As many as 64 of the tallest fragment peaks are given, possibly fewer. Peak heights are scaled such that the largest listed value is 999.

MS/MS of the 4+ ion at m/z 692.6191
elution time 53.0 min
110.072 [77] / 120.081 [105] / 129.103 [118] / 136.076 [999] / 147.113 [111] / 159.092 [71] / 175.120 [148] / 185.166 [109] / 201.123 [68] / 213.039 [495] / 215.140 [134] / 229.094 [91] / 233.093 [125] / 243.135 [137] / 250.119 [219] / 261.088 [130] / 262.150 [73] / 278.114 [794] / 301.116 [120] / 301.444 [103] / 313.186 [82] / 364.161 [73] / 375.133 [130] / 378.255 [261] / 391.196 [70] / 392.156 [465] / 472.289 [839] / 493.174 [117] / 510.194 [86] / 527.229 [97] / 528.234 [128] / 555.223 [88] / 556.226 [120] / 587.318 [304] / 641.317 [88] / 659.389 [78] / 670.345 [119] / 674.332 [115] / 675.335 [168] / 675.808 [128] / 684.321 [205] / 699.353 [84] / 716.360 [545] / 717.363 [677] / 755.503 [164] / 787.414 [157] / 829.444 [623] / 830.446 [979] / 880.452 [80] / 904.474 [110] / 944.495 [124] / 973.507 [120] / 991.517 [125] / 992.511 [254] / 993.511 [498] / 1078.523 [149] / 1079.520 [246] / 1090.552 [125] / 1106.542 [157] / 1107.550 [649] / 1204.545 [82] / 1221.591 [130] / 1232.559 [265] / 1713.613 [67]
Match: LAQLC[+57.0215]TTRPPSNPLQVSSTGNAVTVR
Probability: 90%
Lower-ranked matches: none
Elemental formula: C116H199N37O39S
Calculated mass: 2766.4447 Da
Precursor error: +1.0 ppm
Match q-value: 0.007
Protein's organism: Danio rerio
Stretches of unproven order: L1-Q3, L4-R8, P9-N12, P13-V16, S18-G20, N21-V25
Matched peaks: 175.120 (y1) | 313.186 (b3) | 659.389 (y6) | 670.345 (b12^2) | 830.446 (b15-18^2) | 880.452 (b16-17^2) | 904.474 (y9) | 944.495 (b8) | 973.507 (y10-18) | 991.517 (y10)
Looks chimeric with: YNNYLEDPLSR (2+), giving 262.150 (y2) | 278.114 (b2) | 392.156 (b3) | 472.289 (y4) | 555.223 (b4) | 587.318 (y5) | 716.360 (y6) | 829.444 (y7) | 992.511 (y8) | 1106.542 (y9)

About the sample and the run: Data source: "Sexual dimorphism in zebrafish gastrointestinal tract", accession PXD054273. Species sampled: Danio rerio. Sample details: material: gastrointestinal tract. Proteins were proteolysed with trypsin. MS instrument: Q Exactive HF | fragmentation: HCD.